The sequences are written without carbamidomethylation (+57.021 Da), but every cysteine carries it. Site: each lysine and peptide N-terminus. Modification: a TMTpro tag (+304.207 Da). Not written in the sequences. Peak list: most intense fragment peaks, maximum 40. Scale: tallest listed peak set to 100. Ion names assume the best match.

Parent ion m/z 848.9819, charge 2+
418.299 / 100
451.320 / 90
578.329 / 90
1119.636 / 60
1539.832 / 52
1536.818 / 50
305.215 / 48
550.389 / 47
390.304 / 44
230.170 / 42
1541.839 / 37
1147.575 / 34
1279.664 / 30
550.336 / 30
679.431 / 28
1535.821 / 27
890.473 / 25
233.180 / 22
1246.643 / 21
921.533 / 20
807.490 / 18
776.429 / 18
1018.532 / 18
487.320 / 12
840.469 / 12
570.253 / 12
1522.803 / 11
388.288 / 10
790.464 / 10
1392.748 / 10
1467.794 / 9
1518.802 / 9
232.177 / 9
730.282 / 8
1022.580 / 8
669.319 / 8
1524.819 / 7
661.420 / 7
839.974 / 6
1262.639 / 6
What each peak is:
ion	m/z
y1	451.320
y2	550.389
y3	679.431
y4	807.490
y5	921.533
y6	1022.580
y7	1119.636
y8	1279.664
b1	418.299
b2	578.329
b4	776.429
b5	890.473
b6	1018.532
b7	1147.575
b8	1246.643
y3-H2O	661.420
y4-NH3	790.464
y8-NH3	1262.639
a1	390.304
a2	550.336
parent-H2O²⁺	839.974
parent-NH3²⁺	840.469
internal PTNQE	570.253
internal PTNQEV	669.319
tag ion	305.215
Best candidate: LCPTNQEVK - near certain, 99%
Modifications: only the fixed ones; Elemental formula: C61[13C]14H127N15[15N]4O22S; Mass error: +1.0 ppm; Share of listed intensity explained: 72%; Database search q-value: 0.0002; Source protein: Protein TANC1 (TANC1, Q9C0D5); Position in protein: 1399-1407; Taxon: Homo sapiens; Stretches of unproven order: none

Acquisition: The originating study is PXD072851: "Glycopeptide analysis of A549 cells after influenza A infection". Host proteins cross-linked to influenza A haemagglutinin were knocked down by siRNA in A549 cells, and the effect on the host proteome and on haemagglutinin glycosylation after infection was measured. Full proteome and glycopeptide-enriched samples were TMT-labelled, pooled and pre-fractionated before LC-MS/MS; these runs are full-proteome fractions of one TMT set. Enzyme: trypsin. The experiment used HCD for fragmentation.